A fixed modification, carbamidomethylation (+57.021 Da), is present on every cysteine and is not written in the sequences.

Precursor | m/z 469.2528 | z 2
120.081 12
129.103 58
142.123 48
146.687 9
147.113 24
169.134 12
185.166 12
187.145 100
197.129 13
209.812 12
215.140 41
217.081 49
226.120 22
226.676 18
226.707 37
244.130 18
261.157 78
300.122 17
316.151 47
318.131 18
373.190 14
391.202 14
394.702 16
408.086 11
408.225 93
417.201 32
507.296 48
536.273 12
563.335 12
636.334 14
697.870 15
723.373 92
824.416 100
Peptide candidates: {"ITSEVFNK": "confident, 99%"}
PTMs: none | Protein match: FACT complex subunit SPT16 (SUPT16H, Q9Y5B9) | Position in protein: 189-196 | Measured neutral mass: 936.491 Da | Specificity: one end was not made by the enzyme | Residues whose order the peaks leave open: none
Fragment annotation: 120.08 Imm-F, 129.10 y1-H2O, 147.11 y1, 187.15 a2, 197.13 b2-H2O, 215.14 b2, 217.08 internal SE, 244.13 y2-NH3, 261.16 y2, 300.12 internal TSE-H2O, 316.15 internal SEV, 318.13 internal TSE, 391.20 y3-NH3, 408.23 y3, 417.20 internal TSEV, 507.30 y4, 636.33 y5, 723.37 y6, 824.42 y7

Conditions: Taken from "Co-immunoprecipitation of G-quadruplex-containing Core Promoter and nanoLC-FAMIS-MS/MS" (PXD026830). Organism: Homo sapiens. Sample details: strain: HEK293T; material: nuclear extract; extract: pull-down with biotinylated G4-containing core promoter DNA; treatment: TMPyP4; dose: 20 µM. Peptides were generated by digestion with trypsin. The peptide ions were fragmented by HCD; the mass spectrometer was Orbitrap Exploris 480.